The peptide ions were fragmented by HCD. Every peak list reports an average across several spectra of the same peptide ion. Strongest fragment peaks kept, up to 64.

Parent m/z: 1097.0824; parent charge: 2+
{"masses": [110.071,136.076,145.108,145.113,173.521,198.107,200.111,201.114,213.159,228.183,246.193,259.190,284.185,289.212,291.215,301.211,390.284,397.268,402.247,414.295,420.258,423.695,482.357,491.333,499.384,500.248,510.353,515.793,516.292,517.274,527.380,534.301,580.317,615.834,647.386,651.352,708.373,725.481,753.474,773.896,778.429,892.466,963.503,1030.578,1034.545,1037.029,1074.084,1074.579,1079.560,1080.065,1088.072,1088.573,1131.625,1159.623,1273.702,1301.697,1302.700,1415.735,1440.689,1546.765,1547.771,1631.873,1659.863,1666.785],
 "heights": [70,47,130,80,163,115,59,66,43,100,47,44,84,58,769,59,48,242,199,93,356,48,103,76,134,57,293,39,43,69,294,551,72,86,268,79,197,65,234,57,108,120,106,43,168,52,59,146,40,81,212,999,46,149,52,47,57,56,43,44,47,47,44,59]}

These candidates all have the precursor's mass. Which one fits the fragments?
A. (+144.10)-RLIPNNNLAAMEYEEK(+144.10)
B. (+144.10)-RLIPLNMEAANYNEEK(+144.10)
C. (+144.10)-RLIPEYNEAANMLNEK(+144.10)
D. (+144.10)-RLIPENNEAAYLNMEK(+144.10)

C, peptide (+144.10)-RLIPEYNEAANMLNEK(+144.10).

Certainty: very high
Matched peaks: 136.076 -> Imm-Y | 145.108 -> tag ion | 291.215 -> y1 | 301.211 -> b1 | 397.268 -> b2-NH3 | 402.247 -> y2-H2O | 414.295 -> b2 | 420.258 -> y2 | 499.384 -> a3 | 510.353 -> b3-NH3 | 516.292 -> y3-H2O | 517.274 -> y3-NH3 | 527.380 -> b3 | 534.301 -> y3 | 580.317 -> b8^2 | 615.834 -> b9^2 | 647.386 -> y4 | 651.352 -> b10^2 | 708.373 -> b11^2 | 725.481 -> a5 | 753.474 -> b5 | 773.896 -> b12^2 | 778.429 -> y5 | 892.466 -> y6 | 963.503 -> y7 | 1030.578 -> b7 | 1034.545 -> y8 | 1088.072 -> parent-H2O^2 | 1088.573 -> parent-NH3^2 | 1131.625 -> a8 | 1159.623 -> b8 | 1273.702 -> a10 | 1301.697 -> b10 | 1302.700 -> b10 M+1 | 1415.735 -> b11 | 1440.689 -> y11 | 1631.873 -> a13 | 1659.863 -> b13 | 1666.785 -> y13